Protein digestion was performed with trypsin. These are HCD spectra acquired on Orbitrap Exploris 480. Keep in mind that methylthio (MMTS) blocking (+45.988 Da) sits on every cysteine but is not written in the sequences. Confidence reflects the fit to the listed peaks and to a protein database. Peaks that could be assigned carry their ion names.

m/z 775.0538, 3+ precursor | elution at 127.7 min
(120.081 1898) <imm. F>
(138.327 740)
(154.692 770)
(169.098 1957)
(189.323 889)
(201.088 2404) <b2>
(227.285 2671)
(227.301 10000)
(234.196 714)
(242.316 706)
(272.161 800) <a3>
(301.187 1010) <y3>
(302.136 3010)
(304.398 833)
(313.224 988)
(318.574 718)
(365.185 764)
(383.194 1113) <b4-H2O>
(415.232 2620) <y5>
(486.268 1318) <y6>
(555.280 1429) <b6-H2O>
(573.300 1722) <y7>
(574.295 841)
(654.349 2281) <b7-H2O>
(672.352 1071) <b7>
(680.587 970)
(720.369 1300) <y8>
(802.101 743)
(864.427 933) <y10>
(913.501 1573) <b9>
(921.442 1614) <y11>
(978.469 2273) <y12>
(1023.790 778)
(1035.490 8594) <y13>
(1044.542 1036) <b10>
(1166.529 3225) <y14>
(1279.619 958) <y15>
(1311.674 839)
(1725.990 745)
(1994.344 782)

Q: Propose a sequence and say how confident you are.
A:
- EAVTATVLQMLMGGGGSFSAGGPGK (confidence 99%)

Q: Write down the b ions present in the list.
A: b2, b7, b9 and b10.

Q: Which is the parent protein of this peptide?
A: Probable mitochondrial-processing peptidase subunit alpha-1, mitochondrial (MPPalpha1, Q9ZU25), residues 324 to 348; number of other genes with the same peptide: 2.

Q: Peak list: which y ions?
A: y3, y5, y6, y7, y8, y10, y11, y12, y13, y14 and y15.

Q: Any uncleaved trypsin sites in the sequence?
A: Zero.